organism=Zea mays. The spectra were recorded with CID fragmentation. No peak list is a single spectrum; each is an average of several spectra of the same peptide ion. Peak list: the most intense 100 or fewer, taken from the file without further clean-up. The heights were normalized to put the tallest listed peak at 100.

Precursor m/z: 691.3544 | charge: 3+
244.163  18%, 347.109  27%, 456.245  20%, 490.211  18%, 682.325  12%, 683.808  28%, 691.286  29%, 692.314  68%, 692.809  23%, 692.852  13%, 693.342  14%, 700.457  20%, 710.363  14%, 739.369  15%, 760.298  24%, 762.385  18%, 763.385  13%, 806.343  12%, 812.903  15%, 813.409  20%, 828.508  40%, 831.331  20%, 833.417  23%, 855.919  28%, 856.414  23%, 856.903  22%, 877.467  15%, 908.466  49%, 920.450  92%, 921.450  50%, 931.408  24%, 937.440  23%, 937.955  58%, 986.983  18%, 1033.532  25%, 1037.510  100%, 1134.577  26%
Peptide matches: {"VVYSFLNDTLSASFHFPK": "99%"}
PTMs: none | Chemical formula: C99H142N22O27 | Theoretical neutral mass: 2071.0415 Da | Bond coverage: 10 of 17 | Order not fixed by the main ion series: S4-L6, N7-D8, S13-F16, P17-K18
Assigned peaks:
244.16  y2
682.33  y12^2
762.39  y6
763.39  y6 isotope
833.42  y7
855.92  y15^2
856.41  y15^2 isotope
856.90  y15^2 2nd isotope
920.45  y8
921.45  y8 isotope
937.44  y16^2
986.98  y17^2
1033.53  y9
1134.58  y10